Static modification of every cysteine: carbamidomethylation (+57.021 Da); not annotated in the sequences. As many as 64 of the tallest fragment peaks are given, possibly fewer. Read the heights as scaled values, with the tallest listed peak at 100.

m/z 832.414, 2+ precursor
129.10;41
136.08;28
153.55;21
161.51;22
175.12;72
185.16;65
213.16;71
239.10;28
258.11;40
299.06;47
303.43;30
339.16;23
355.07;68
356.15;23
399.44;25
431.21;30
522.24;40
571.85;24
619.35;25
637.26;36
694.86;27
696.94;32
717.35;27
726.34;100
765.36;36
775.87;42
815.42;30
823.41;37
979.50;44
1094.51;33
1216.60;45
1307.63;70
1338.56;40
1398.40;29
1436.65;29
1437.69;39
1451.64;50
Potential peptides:
1. IVLDEDTLKDMSER, 0.99
Modified residues: none
Elemental formula: C69H118N18O27S
Cleavages seen: 8 of 13
Organism: Bacillus atrophaeus
Precursor neutral mass: 1662.813 Da
Residues the ladder does not order: L3-E5, T7-L8, M11-E13
Fragment assignments: 175.12 y1, 185.16 a2, 213.16 b2, 431.21 y7-NH3^2+, 522.24 y4, 637.26 y5, 726.34 y12^2+, 765.36 y6, 775.87 y13^2+, 823.41 precursor-H2O^2+, 979.50 y8, 1094.51 y9, 1451.64 y12

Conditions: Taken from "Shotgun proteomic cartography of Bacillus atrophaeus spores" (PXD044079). The biological material was derived from Bacillus atrophaeus ATCC 9372. Sample details: strain: ATCC 9372; material: spores; extract: SDS-PAGE single band, trypsin digest. The proteins were cleaved with trypsin. The data come from Q Exactive HF.